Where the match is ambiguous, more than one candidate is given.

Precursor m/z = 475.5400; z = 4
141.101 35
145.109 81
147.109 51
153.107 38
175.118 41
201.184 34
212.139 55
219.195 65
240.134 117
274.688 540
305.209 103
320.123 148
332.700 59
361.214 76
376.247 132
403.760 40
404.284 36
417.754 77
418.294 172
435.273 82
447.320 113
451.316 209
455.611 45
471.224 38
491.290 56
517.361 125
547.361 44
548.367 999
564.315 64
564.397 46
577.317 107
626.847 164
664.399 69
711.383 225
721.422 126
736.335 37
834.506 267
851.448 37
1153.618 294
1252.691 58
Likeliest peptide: [iTRAQ8plex]-IVM[Oxidation]GLFGDVVPK[iTRAQ8plex] [90%]
Elemental formula: C74[13C]14H147N19[15N]2O22S
Calculated monoisotopic mass: 1898.1161 Da
Precursor mass error: +7.8 ppm
Bond coverage: 9 of 11
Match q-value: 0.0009
Protein's organism: Phaeodactylum tricornutum
Neutral mass: 1898.131 Da
Order taken from the database: F6-D8
Ions assigned: y2 (548.367) | y2 2+ (274.688) | b8 (1153.618) | b5 (834.506) | y1 (451.316) | b1 (418.294) | internal FGD (320.123) | b4 (721.422) | b2 (517.361) | tag ion (305.209) | b3 (664.399) | b9 (1252.691)

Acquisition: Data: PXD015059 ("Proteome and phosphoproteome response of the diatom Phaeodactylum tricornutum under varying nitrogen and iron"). The specimen is from Phaeodactylum tricornutum. The sample: material: cells. Cleavage enzyme: trypsin. Instrument | LTQ Orbitrap Velos.